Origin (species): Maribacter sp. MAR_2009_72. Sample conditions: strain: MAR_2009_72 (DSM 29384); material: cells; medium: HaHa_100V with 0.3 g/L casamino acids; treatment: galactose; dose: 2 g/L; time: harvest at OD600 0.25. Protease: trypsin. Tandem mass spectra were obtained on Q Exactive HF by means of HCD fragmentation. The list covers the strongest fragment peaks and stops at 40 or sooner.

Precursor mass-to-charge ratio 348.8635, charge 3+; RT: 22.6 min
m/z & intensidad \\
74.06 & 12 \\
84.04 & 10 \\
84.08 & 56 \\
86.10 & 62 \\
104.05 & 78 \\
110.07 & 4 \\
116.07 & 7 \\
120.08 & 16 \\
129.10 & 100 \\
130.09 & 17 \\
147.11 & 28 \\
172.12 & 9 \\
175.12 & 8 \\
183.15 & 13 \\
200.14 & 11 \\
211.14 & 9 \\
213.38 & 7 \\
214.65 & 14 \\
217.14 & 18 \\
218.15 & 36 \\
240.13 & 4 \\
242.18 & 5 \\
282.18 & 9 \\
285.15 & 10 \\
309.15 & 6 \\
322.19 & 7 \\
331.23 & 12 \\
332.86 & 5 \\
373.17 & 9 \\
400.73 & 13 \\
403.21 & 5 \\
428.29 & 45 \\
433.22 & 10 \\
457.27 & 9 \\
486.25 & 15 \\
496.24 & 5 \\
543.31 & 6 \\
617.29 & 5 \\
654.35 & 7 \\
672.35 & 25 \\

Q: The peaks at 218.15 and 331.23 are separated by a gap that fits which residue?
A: That is a gap of 113.08, so it matches leucine or isoleucine (L/I) (residue mass 113.08).

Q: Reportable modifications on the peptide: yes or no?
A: No reportable modification.

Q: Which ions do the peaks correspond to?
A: 147.11 [y1 +K], 74.06 [y1++], 218.15 [y2 +A], 331.23 [y3 +I], 428.29 [y4 +P], 214.65 [y4++], 543.31 [y5 +D], 672.35 [y6 +E], 400.73 [y7++ +K], 457.27 [y8++ +L], 617.29 [b5], 309.15 [b5++], 129.10 [y1-H2O], 130.09 [y1-NH3], 200.14 [y2-H2O], 654.35 [y6-H2O], 217.14 [a2], 183.15 [int. PI-CO], 211.14 [int. PI], 242.18 [int. LK], 282.18 [int. PIA], 373.17 [int. KED], 486.25 [int. LKED], 84.04 [imm(E-H2O)], 84.08 [imm(K-NH3)], 86.10 [imm(L/I)], 104.05 [imm(M)]

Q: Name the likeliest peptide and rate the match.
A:
1. MLKEDPIAK [99%]

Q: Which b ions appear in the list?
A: b5.

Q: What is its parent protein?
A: Cytochrome c, mono-and diheme variants (SAMN05192540_0922, A0A1H4KGI1, Maribacter dokdonensis), residues 120 to 128 (shared; other genes: 2).

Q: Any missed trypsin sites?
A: The count is 1, after K3.

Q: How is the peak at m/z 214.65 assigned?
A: m/z 214.65 corresponds to y4++, i.e. the last 4 residues (PIAK), charge 2+.